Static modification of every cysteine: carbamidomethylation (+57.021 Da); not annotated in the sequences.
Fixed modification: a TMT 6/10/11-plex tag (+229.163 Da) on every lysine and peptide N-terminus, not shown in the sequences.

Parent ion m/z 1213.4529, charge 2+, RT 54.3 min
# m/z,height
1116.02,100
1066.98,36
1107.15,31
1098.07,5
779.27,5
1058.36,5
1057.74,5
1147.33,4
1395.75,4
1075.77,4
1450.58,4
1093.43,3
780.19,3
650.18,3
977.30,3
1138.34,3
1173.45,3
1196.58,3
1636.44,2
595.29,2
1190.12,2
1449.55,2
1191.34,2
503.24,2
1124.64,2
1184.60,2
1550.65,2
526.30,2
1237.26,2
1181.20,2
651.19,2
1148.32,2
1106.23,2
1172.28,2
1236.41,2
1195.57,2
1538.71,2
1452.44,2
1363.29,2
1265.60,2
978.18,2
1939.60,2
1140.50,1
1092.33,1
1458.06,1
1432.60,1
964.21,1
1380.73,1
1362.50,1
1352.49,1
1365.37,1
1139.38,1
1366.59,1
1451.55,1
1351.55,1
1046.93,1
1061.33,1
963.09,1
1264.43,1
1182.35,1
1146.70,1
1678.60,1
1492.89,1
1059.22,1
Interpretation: INS[Phospho]S[Phospho]GESGDES[Phospho]DEFLQSR - highly likely
Chemical formula: C86[13C]4H144N24[15N]O47P3 | Calculated mass: 2424.8964 Da | Bonds covered: 4 of 17 | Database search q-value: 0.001 | Taxon: Homo sapiens
Fragment annotation:
ion	m/z
y4	503.24
y5	650.18
y6	779.27
y12	1449.55
b6	977.30
y9-H3PO4	1092.33
y9-NH3	1173.45
y11-H3PO4	1264.43
y12-H3PO4	1351.55
b3-H3PO4	526.30
b9-H3PO4	1138.34
b13-H3PO4	1678.60
a8	1093.43
y6 M+1	780.19
b6 M+1	978.18
b9-H3PO4 M+1	1139.38
y12-H3PO4 M+1	1352.49

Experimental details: This sample is of Homo sapiens origin. Nuclear/cytosolic fractionation; LysC/trypsin digestion, TMT labelling and pooling, Fe-NTA phosphopeptide enrichment, high-pH reversed-phase fractionation (6 fractions); nanoLC on Accucore150 C18, Orbitrap Fusion Lumos, SPS-MS3 TMT. The sample: strain: HEK293T; material: cells; extract: phosphopeptide enrichment (Fe-NTA); fraction: 2. enzyme=trypsin. Note that the data were acquired on Orbitrap Fusion Lumos with CID fragmentation. Fragment tolerance: 0.5 m/z.